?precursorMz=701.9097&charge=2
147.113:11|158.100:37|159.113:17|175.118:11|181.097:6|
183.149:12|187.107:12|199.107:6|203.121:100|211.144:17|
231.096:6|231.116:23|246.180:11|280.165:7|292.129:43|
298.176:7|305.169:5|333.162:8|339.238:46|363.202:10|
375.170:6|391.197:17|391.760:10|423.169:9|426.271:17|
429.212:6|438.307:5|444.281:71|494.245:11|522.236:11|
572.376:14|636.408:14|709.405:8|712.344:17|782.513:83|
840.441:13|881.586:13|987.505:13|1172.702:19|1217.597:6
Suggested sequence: MVSGFVPLKPTVK
ID confidence: high
Chemical formula: C66H111N15O16S
Mass error: -0.4 ppm
Share of listed intensity explained: 80%
Cleavages seen: 8 of 12
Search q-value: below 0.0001
Protein's organism: Equus caballus
Order taken from the database: M1-V2, S3-G4, P7-L8, P10-T11
Ions assigned: {"a2+": 203.12, "y7+": 782.51, "y4+": 444.28, "int PLK": 339.24, "int SGF": 292.13, "b2+": 231.12, "y11+": 1172.70, "int VSGF": 391.20, "int VS-CO": 159.11, "int PL": 211.14, "y4-H2O+": 426.27, "y5+": 572.38, "int PLKPTV": 636.41, "y8+": 881.59, "int PL-CO": 183.15, "int VS": 187.11, "a5+": 494.25, "b5+": 522.24, "y1+": 147.11, "y2+": 246.18, "y7++": 391.76, "int PTV-H2O": 280.17, "int PTV": 298.18, "int PT-H2O": 181.10, "b4+": 375.17, "int PT": 199.11, "int VPLK": 438.31}

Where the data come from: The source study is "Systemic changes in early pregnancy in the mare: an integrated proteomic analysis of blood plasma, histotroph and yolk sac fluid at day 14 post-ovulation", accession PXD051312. Source organism: Equus caballus. Plasma lysed in Na2CO3 with inhibitors, sonicated, urea/thiourea denatured, reduced (DTT), alkylated (iodoacetamide), Lys-C/trypsin digested, lipids precipitated with formic acid, desalted; processed in batches of 12; LC-MS/MS on Orbitrap (Exactive Plus / Exploris 480). Peptides were produced with trypsin as the protease. Tandem mass spectra were obtained by HCD.